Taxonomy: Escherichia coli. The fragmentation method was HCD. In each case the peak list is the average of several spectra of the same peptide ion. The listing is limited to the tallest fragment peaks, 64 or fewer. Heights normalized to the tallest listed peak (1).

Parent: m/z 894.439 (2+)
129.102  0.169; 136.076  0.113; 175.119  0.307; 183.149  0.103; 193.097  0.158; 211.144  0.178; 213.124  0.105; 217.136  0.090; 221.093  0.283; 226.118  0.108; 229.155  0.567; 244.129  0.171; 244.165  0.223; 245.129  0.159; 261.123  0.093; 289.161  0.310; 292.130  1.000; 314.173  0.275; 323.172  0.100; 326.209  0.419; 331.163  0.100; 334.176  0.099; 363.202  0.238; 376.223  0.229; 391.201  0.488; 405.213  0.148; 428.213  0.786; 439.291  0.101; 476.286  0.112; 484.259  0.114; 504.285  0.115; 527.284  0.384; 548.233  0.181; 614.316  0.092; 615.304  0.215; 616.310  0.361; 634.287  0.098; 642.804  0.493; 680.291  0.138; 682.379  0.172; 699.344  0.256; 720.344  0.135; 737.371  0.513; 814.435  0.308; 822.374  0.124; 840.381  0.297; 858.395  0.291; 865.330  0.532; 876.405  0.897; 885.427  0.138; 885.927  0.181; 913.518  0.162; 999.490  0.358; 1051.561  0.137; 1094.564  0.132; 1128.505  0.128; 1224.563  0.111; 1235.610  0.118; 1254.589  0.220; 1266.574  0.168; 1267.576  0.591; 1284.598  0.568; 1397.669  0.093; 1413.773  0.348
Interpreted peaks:
mz,ion
136.08,imm. Y
175.12,y(1)
193.10,a(2)
221.09,b(2)
289.16,y(2)
292.13,b(3)
334.18,YAV internal
363.20,a(4)
391.20,b(4)
476.29,a(5)
504.29,b(5)
548.23,PYATD internal
634.29,y(10)-NH3 2+
642.80,y(10) 2+
699.34,y(11) 2+
720.34,y(5)-NH3
737.37,y(5)
885.93,prec-NH3 2+
1267.58,y(10)-NH3
1284.60,y(10)
Proposed sequence: GYAVLPYATDYRENR
How sure: near certain, 99%
Mods: none | Theoretical neutral mass: 1786.8638 Da | Bond coverage: 7 of 14 | Order not fixed by the main ion series: G1-Y2, P6-D10, Y11-E13